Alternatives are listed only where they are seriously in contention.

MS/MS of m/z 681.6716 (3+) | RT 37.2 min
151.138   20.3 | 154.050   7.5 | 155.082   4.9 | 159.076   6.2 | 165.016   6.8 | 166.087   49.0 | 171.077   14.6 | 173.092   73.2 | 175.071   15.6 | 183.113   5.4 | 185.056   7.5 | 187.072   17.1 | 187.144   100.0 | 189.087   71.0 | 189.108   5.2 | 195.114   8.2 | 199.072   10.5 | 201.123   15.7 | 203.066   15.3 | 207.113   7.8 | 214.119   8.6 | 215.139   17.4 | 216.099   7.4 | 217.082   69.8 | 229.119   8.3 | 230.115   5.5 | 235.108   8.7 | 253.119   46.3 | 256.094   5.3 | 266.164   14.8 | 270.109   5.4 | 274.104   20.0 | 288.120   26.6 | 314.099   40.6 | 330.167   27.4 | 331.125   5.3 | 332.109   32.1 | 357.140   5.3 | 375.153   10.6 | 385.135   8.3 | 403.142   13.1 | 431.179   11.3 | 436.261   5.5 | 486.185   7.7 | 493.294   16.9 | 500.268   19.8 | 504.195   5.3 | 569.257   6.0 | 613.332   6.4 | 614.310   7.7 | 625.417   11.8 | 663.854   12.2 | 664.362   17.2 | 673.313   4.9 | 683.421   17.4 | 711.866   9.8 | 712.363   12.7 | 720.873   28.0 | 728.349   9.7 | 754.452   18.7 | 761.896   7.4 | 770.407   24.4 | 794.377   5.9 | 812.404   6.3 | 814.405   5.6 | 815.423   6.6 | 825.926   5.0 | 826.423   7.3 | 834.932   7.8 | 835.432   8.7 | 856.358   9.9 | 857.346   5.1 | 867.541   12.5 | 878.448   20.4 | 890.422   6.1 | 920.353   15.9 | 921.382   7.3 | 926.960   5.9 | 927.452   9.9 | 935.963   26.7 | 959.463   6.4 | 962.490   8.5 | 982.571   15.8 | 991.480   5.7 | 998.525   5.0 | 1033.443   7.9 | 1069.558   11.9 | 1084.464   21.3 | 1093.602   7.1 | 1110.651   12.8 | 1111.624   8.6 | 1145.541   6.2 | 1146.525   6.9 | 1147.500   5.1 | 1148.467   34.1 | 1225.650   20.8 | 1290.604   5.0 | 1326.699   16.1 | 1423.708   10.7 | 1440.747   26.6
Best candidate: TADSEVNTDQDIEK(+4.03)NLDK(+4.03) [confident]
Chemical formula: C82H127[2H]8N23O37 | Monoisotopic mass: 2041.9891 Da | Precursor error: +1.9 ppm | Share of listed intensity explained: 42% | Bond coverage: 14 of 17 | Protein: RING finger protein 214 (RNF214, Q8ND24) | Location: 211-228 | Organism: Homo sapiens | Precursor neutral mass: 2041.993 Da | Residues the ladder does not order: T1-A2, D9-Q10, N15-L16
Assigned peaks: y1 151.138, b2-H2O 155.082, b2 173.092, int. ADS-H2O 256.094, y2 266.164, b3-H2O 270.109, int. ADS 274.104, b3 288.120, int. DSE-H2O 314.099, int. NTD 331.125, int. DSE 332.109, b4-H2O 357.140, b4 375.153, int. DSEV 431.179, b5-H2O 486.185, y4 493.294, b5 504.195, y10++ 613.332, y5 625.417, y11++ 663.854, y12-H2O++ 711.866, y12-NH3++ 712.363, y12++ 720.873, y6 754.452, y13-NH3++ 761.896, y13++ 770.407, y14-H2O++ 825.926, y14-NH3++ 826.423, y14++ 834.932, y14++ isotope 835.432, y7 867.541, y15++ 878.448, y16-H2O++ 926.960, y16-NH3++ 927.452, y16++ 935.963, y8 982.571, y9-NH3 1093.602, y10 1225.650, y11 1326.699, y12-NH3 1423.708, y12 1440.747

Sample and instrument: Sample from Homo sapiens. Conditions of this sample: strain: HAP1; material: cells; dose: 5 µM; time: 4 hours; extract: diGly (ubiquitin remnant) peptide enrichment. The digesting enzyme was trypsin. Instrument: Q Exactive Plus (fragmentation by HCD).